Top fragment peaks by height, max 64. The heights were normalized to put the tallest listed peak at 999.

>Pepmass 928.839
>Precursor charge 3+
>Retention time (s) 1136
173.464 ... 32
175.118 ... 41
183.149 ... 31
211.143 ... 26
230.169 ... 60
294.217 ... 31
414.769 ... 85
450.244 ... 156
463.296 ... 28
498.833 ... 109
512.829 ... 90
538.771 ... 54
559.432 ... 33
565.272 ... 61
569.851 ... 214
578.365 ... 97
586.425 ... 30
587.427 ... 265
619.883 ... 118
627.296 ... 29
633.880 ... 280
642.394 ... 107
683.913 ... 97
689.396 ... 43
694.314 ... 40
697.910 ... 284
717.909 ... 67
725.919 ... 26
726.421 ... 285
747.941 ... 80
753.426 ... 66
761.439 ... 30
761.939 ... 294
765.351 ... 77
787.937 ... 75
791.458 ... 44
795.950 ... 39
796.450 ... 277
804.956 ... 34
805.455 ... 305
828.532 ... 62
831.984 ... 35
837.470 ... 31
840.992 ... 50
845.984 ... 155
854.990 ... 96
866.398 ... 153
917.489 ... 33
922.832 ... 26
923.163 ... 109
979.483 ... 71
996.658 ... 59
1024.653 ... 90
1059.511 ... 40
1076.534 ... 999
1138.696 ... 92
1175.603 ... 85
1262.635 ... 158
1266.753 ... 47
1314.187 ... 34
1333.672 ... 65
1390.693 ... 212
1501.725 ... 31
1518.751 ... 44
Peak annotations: 175.118: y1, 183.149: internal PL-CO, 211.143: internal PL, 230.169: tag ion, 294.217: b1^2, 414.769: b4^2, 450.244: y3, 463.296: b5^2, 512.829: b6^2, 538.771: y9^2, 559.432: a1, 565.272: y4, 569.851: b7^2, 587.427: b1, 627.296: internal PLTAED, 633.880: b8^2, 689.396: b9-NH3^2, 694.314: y5, 697.910: b9^2, 717.909: b10-NH3^2, 726.421: b10^2, 753.426: b11-NH3^2, 761.939: b11^2, 765.351: y6, 796.450: b12-H2O^2, 805.455: b12^2, 828.532: b4, 845.984: b13-H2O^2, 854.990: b13^2, 866.398: y7, 922.832: prec-H2O^3, 923.163: prec-NH3^3, 979.483: y8, 996.658: a6, 1024.653: b6, 1059.511: y9-NH3, 1076.534: y9, 1138.696: b7, 1175.603: y10, 1262.635: y11, 1266.753: b8, 1333.672: y12, 1390.693: y13, 1501.725: y14-NH3, 1518.751: y14
Best hit: [+229.1629]-K[+229.1629]PSGPVNQQGASVPLTAEDFQR
Estimated probability: 99%
Share of listed intensity explained: 84%; Backbone bonds with an ion: 18 of 21; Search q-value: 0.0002; Protein: Thioredoxin domain-containing protein (CTHT_0038460, G0S8L0); Location: 281-302; Residues whose order the peaks leave open: P2-G4, F20-Q21

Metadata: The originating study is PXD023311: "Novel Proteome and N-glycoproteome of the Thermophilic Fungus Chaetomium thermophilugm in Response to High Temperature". The material is from Thermochaetoides thermophila. Conditions of this sample: strain: CGMCC 3.17990; material: mycelium; medium: CCM medium; time: 3 days growth; temperature: 30, 50 and 55 °C mixed in one TMT set; fraction: 9. The proteins were cleaved with trypsin. Tandem mass spectra were obtained on Q Exactive Plus by means of HCD fragmentation.